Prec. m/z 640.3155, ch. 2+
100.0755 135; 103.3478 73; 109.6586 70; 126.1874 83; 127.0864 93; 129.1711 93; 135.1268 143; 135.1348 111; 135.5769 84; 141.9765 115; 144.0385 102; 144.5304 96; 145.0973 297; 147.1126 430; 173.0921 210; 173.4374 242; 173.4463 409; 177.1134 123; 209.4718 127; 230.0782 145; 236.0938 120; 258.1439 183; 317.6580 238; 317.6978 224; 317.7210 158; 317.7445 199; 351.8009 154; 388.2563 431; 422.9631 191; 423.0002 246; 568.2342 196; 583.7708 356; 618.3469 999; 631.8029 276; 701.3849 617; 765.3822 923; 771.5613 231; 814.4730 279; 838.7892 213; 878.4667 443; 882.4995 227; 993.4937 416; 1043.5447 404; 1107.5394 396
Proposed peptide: ATNDLM[+15.9949]TELQK
Estimated probability: 99%
Alternatives: none
Share of listed intensity explained: 57%
Backbone bonds with an ion: 7 of 10
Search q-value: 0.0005
Protein match: Cullin-associated NEDD8-dissociated protein 1 (CAND1, Q86VP6)
Protein positions: 26-36
Observed mass: 1278.616 Da
Order not fixed by the main ion series: A1-T2, T7-E8, L9-Q10
Fragment ions:
- 145.0973: a2
- 147.1126: y1
- 173.0921: b2
- 230.0782: ND internal
- 258.1439: y2-NH3
- 388.2563: y3
- 618.3469: y5
- 631.8029: p-NH3++
- 701.3849: y6-CH4SO
- 765.3822: y6
- 814.4730: y7-CH4SO
- 878.4667: y7
- 993.4937: y8
- 1043.5447: y9-CH4SO
- 1107.5394: y9

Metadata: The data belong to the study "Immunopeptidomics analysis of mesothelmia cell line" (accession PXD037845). The sample comes from Homo sapiens. No protease digestion was performed before the peptides were measured. Data acquired on Orbitrap Fusion.